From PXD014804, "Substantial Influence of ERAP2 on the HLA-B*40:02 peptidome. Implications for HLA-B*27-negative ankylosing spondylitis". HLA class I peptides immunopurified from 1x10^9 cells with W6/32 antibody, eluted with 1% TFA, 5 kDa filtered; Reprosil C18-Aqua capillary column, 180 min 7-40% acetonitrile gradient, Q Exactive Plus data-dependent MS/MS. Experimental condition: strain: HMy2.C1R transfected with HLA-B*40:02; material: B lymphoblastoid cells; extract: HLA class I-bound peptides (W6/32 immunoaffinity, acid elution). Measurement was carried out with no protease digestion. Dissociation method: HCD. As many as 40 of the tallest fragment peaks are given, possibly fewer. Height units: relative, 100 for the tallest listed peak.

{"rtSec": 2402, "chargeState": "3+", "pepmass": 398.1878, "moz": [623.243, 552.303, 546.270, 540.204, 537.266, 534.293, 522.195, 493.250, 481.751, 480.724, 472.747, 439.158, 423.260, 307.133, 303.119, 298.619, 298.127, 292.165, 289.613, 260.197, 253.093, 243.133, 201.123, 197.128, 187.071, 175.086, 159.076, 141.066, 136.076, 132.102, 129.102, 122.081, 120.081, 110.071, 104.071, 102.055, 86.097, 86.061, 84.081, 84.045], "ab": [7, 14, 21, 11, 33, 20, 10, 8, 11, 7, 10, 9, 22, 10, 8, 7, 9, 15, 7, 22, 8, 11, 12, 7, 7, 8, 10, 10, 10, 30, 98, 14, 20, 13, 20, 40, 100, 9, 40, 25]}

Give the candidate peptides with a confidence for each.
GEHDTTEYKL 0.99

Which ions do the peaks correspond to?
84.045,immonium E-H2O
84.081,immonium K-NH3
86.097,immonium L/I
102.055,immonium E
110.071,immonium H
132.102,y1
136.076,immonium Y
159.076,a2
187.071,b2
260.197,y2
423.260,y3
439.158,b4
522.195,b5-H2O
534.293,y4-H2O
540.204,b5
552.303,y4
623.243,b6-H2O

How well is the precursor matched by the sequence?
Using the theoretical m/z of 398.1875, one obtains an error of +0.7 ppm.

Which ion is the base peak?
The m/z 86.097 peak is immonium L/I, meaning the immonium ion of leucine or isoleucine.

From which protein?
Tyrosine-protein phosphatase non-receptor type 6 (PTPN6, P29350), residues 383 to 392.